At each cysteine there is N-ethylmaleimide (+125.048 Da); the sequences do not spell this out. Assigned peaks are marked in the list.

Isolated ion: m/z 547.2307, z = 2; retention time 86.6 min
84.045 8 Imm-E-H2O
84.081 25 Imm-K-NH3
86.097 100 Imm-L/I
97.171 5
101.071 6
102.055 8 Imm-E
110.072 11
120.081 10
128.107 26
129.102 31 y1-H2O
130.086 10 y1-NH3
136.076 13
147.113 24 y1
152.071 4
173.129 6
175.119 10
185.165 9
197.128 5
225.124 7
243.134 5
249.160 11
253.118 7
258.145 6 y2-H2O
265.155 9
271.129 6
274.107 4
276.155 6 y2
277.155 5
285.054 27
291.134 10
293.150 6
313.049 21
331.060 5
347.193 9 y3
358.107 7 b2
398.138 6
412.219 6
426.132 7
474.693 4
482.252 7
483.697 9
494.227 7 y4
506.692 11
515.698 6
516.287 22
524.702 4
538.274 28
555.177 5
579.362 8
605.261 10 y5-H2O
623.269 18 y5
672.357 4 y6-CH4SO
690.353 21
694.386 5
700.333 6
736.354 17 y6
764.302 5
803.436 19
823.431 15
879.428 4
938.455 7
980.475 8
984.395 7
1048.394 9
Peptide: CELEM[Oxidation]AEK
Match confidence: secure, 99%
Modified residues: oxidation on M5
Chemical formula: C44H72N10O18S2
Calculated mass: 1092.4467 Da
Bond coverage: 6 of 7
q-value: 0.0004
Protein: Tripeptidyl-peptidase 2 (TppII, Q9V6K1)
Location: 1208-1215
Organism: Drosophila melanogaster
Measured neutral mass: 1092.447 Da
Stretches of unproven order: C1-E2

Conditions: The sample comes from Drosophila melanogaster. Sample conditions: strain: S2R+; material: cells; genotype: control knockdown (lacZ dsRNA). Protein cleavage by trypsin. Fragmentation by HCD; spectra measured on Q Exactive Plus.